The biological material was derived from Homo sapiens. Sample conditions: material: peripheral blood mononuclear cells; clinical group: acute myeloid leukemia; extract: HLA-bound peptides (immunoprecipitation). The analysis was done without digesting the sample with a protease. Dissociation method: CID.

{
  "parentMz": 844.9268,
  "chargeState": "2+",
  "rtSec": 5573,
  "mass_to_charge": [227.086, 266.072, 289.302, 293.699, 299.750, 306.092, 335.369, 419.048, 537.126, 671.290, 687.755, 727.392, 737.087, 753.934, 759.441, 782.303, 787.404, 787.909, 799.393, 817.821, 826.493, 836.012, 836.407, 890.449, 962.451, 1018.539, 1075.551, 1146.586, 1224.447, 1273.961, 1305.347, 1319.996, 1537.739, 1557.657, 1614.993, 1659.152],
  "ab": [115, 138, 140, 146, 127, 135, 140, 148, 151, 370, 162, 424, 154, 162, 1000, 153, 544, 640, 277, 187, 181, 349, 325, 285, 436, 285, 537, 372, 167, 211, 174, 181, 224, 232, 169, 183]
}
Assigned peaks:
671.290  y8
799.393  y9
962.451  y10
1075.551  y11
1146.586  y12
727.392  b7
890.449  b8
1018.539  b9
787.404  b16^2
836.407  p-NH3^2
787.909  b16^2+i
Candidate sequences:
1. DGLEKAIYKGPGSEAGP - 0.90
Modifications: none | Elemental formula: C74H117N19O26 | Theoretical neutral mass: 1687.8417 Da | Cleavages seen: 6 of 16 | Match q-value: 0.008 | Protein match: Catechol O-methyltransferase (COMT, P21964) | Position in protein: 255-271 | Neutral mass: 1687.839 Da